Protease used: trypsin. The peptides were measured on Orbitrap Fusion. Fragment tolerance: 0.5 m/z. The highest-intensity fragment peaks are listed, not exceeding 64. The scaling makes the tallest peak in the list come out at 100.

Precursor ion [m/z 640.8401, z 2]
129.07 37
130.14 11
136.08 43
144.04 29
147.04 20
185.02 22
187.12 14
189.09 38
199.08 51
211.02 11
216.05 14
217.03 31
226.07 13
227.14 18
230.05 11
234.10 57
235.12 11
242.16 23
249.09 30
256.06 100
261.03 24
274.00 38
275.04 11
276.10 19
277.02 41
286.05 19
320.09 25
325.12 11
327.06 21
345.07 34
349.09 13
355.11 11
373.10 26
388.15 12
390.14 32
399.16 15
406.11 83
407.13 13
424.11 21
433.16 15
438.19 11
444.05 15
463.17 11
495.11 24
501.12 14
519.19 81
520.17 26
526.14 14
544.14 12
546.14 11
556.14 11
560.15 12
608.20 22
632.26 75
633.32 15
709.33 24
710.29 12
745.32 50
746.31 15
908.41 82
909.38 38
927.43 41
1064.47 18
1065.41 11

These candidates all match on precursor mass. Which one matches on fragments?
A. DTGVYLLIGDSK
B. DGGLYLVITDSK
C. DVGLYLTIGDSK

Candidate A.

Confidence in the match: 99%
Peak labels: b3-H2O 256.06; y4 406.11; y8 908.41; y5 519.19; y6 632.26; y2 234.10; b2-H2O 199.08; y7 745.32; immonium Y 136.08; b3 274.00; a2 189.09; y8 13C 909.38; y1-H2O 129.07; a4 345.07; b2 217.03; y5 13C 520.17; b4 373.10; y1 147.04; y10 1064.47; y7 13C 746.31; y6 13C 633.32; y2-H2O 216.05; y4 13C 407.13; y3 349.09; y10 13C 1065.41; b4-H2O 355.11